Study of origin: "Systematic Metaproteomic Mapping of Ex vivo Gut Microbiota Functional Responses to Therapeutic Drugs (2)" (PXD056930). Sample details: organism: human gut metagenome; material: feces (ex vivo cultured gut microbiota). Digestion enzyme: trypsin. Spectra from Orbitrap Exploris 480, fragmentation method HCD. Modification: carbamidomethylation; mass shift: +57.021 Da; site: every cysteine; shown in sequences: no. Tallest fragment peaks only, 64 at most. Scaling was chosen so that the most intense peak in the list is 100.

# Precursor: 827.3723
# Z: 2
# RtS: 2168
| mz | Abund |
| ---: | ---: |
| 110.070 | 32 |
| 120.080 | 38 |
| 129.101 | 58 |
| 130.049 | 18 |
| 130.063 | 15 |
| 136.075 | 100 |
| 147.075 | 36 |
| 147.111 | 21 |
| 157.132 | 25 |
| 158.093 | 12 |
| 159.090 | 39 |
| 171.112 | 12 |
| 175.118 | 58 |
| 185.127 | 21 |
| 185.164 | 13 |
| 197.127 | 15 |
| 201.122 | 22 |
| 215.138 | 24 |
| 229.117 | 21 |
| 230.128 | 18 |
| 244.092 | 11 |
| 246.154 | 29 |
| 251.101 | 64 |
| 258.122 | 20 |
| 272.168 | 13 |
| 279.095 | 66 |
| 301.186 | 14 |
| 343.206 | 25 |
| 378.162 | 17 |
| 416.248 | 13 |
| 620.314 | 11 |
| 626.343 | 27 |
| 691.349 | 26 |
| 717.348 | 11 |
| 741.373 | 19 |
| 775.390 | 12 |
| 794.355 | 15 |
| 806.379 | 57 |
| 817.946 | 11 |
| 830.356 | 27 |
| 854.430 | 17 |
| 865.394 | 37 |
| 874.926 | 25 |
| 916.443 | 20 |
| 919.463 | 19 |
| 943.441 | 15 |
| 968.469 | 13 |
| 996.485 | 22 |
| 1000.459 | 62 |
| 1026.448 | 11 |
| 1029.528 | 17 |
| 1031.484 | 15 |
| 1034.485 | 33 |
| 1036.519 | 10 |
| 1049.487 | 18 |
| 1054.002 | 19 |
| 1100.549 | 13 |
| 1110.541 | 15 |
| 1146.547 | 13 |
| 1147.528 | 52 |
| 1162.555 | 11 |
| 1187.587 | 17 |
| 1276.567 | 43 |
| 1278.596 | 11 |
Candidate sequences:
#1 DYVEFGLNEEDAPR 99%
Mods: none
Monoisotopic mass: 1652.7318 Da
Mass error: -1.1 ppm
Share of listed intensity explained: 41%
Cleavages seen: 9 of 13
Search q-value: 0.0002
Fragment matches: {"imm. F": 120.080, "imm. Y": 136.075, "y1-NH3": 158.093, "int(GL)": 171.112, "y1": 175.118, "int(VE-CO)": 201.122, "int(VE)": 229.117, "int(NE)": 244.092, "a2": 251.101, "y2": 272.168, "b2": 279.095, "y3": 343.206, "b3": 378.162, "y7": 830.356, "y8": 943.441, "y9": 1000.459, "y10": 1147.528, "y11": 1276.567}